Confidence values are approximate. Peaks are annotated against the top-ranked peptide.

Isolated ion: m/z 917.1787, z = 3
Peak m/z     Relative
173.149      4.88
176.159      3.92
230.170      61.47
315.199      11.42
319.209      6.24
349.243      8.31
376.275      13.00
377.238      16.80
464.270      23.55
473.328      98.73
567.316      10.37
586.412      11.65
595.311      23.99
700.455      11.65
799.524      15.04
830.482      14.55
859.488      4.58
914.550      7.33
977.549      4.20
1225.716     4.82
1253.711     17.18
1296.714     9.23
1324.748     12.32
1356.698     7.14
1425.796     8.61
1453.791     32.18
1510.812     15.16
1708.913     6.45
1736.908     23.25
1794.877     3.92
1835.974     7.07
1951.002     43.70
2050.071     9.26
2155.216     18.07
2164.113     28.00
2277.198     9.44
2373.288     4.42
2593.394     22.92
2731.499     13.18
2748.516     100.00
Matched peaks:
230.17 cleaved tag
349.24 a1
376.28 y1
377.24 b1
464.27 b2
473.33 y2
567.32 a3
586.41 y3
595.31 b3
700.46 y4
799.52 y5
859.49 internal PGFK[TMT6plex]AE
914.55 y6
1225.72 a7
1253.71 b7
1324.75 b8
1425.80 a9
1453.79 b9
1510.81 b10
1708.91 a12
1736.91 b12
1835.97 b13
1951.00 b14
2050.07 b15
2155.22 y16
2164.11 b16
2277.20 b17
2373.29 y18
Possible peptides:
1) [TMT6plex]-FSMPGFK[TMT6plex]AEGPEVDVNLPK[TMT6plex] [99%]
Modified residues: a TMT 6/10/11-plex tag on the N-terminus, a TMT 6/10/11-plex tag on K7 and a TMT 6/10/11-plex tag on K19
Monoisotopic mass: 2748.5129 Da
Error: +0.5 ppm
Share of listed intensity explained: 73%
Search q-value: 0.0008
Protein: Neuroblast differentiation-associated protein AHNAK (AHNAK, Q09666)
Taxon: Homo sapiens
Precursor neutral mass: 2748.514 Da

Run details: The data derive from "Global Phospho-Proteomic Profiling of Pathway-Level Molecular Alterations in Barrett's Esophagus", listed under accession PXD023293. Taxonomy: Homo sapiens. Digestion was done with trypsin. The measurements were made on Q Exactive HF-X. Fragment peaks have been charge-reduced to 1+ wherever their charge could be determined.